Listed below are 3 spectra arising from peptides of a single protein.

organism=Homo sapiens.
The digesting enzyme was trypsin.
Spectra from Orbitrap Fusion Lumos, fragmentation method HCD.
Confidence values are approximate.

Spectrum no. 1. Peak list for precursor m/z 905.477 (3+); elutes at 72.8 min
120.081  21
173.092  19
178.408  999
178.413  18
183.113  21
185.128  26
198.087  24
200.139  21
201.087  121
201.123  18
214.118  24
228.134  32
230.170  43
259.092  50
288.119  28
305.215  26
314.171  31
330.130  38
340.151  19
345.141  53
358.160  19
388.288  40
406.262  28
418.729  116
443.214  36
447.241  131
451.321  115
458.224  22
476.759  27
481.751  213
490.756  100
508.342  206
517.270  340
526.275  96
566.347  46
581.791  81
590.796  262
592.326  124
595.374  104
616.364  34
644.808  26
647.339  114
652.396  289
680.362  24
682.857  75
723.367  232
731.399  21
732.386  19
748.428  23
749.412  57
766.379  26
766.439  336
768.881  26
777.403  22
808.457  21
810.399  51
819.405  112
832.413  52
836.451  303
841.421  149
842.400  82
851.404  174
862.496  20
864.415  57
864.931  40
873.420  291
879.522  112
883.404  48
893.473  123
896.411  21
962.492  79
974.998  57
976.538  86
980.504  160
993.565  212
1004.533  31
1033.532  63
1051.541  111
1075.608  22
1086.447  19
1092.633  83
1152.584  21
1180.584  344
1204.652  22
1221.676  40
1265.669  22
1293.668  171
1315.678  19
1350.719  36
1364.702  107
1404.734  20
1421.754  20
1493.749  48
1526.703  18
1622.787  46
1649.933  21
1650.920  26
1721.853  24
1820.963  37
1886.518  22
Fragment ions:
173.092 AE-28 internal
185.128 LA internal
200.139 NL-28 internal
201.087 AE internal
214.118 VN internal
228.134 NL internal
259.092 EE internal
288.119 SAE internal
305.215 intact tag
314.171 AEL internal
330.130 AEE internal
340.151 EEV-18 internal
345.141 GSAE internal
358.160 EEV internal
406.262 b1
443.214 ELAE internal
451.321 y1
508.342 y2
592.326 b3
595.374 y3
652.396 y4
723.367 b4
748.428 y5-18
749.412 y5-17
766.439 y5
808.457 a5
836.451 b5
862.496 y6-17
879.522 y6
893.473 b6
962.492 b7-18
976.538 y7-17
980.504 b7
993.565 y7
1033.532 b8-18
1051.541 b8
1075.608 y8-17
1092.633 y8
1152.584 a9
1180.584 b9
1204.652 y9-17
1221.676 y9
1265.669 a10
1293.668 b10
1350.719 y10
1364.702 b11
1404.734 y11-17
1421.754 y11
1493.749 b12
1622.787 b13
1721.853 b14
Putative peptide: [TMTpro]-TADMLGSAELAEEVNLNGSGK[TMTpro] (confident, 99%)

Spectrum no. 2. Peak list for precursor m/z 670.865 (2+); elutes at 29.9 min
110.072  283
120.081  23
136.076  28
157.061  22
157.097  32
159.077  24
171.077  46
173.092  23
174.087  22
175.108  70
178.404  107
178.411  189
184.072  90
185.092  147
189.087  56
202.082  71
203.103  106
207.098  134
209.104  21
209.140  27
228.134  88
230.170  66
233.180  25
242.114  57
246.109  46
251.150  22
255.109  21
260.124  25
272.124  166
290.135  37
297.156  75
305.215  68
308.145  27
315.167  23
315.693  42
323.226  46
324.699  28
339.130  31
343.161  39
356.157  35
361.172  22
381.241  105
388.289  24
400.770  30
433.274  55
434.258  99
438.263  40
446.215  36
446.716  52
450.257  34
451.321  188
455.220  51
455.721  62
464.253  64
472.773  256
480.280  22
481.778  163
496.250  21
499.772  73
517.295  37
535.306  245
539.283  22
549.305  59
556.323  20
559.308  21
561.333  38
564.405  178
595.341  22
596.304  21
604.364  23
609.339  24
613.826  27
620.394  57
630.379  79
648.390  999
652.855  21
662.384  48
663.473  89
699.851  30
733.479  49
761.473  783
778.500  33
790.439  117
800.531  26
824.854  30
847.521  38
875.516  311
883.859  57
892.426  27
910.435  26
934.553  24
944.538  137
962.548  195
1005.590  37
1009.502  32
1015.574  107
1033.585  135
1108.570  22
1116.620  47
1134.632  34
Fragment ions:
159.077 SA internal
173.092 AT internal
174.087 NS-28 internal
175.108 TT-28 internal
184.072 NS-18 internal
185.092 TT-18 internal
189.087 y2-18
202.082 NS internal
203.103 TT internal
207.098 y2
228.134 LN internal
242.114 SAT-18 internal
260.124 SAT internal
290.135 y3-18
297.156 LNS-18 internal
305.215 intact tag
308.145 y3
315.167 LNS internal
361.172 y4-18
434.258 b1
517.295 b2-18
535.306 b2
620.394 a3
630.379 b3-18
648.390 b3
733.479 a4
761.473 b4
847.521 a5
875.516 b5
934.553 a6
944.538 b6-18
962.548 b6
1005.590 a7
1015.574 b7-18
1033.585 b7
1116.620 b8-18
1134.632 b8
Putative peptide: [TMTpro]-ETLLNSATTS (confident, 99%)

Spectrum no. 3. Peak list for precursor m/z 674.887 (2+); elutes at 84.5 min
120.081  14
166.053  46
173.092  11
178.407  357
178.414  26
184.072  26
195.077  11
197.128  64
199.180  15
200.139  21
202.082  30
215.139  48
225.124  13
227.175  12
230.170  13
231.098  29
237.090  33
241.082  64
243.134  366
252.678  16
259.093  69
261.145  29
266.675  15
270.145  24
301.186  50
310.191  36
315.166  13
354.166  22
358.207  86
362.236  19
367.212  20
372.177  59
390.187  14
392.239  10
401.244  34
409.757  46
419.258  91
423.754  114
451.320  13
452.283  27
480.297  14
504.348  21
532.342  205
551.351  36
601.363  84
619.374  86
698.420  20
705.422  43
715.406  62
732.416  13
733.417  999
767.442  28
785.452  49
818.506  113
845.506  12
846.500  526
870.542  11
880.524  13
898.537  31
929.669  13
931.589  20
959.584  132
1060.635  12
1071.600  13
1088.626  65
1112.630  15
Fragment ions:
184.072 SN-18 internal
199.180 IL-28 internal
202.082 SN internal
227.175 IL internal
231.098 EE-28 internal
241.082 EE-18 internal
243.134 y2-18
259.093 EE internal
261.145 y2
315.166 ISN internal
362.236 b1
372.177 y3-18
390.187 y3
401.244 b2-18
419.258 b2
504.348 a3
532.342 b3
601.363 b4-18
619.374 b4
705.422 a5
715.406 b5-18
733.417 b5
818.506 a6
846.500 b6
931.589 a7
959.584 b7
1060.635 a8
1071.600 b8-17
1088.626 b8
Putative peptide: [TMTpro]-GGISNILEEL (confident, 99%)

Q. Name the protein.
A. T-complex protein 1 subunit delta (CCT4, P50991).

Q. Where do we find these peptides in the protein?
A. ETLLNSATTS (161-170), TADMLGSAELAEEVNLNGSGK (352-372), GGISNILEEL (498-507).

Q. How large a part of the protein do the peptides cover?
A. 8% of the sequence (41 out of 539 residues).